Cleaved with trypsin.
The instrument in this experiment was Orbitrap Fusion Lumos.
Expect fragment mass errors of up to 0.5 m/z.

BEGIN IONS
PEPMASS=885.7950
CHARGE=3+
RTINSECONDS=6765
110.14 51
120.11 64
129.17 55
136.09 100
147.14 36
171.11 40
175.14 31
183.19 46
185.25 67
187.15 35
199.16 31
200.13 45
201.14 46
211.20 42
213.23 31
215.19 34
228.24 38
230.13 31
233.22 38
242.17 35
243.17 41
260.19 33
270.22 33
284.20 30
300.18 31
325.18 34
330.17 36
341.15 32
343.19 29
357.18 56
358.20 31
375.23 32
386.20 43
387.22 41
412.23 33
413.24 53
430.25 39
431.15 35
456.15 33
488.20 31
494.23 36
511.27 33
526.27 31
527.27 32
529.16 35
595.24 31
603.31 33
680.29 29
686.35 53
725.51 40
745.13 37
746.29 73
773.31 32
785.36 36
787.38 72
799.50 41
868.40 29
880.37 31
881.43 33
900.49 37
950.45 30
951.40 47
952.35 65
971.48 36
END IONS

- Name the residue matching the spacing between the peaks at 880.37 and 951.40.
  The spacing comes out at 71.03. That corresponds to alanine (A), residue mass 71.04.

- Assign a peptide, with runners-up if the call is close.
  1) IGIESC(cam)LTSNIQTSTVASLADHPLK - 99%

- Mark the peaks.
  110.14 -> Imm-H; 147.14 -> y1; 171.11 -> b2; 260.19 -> y2; 284.20 -> b3; 357.18 -> y3; 413.24 -> b4; 494.23 -> y4; 680.29 -> y6; 773.31 -> b7; 880.37 -> y8; 951.40 -> y9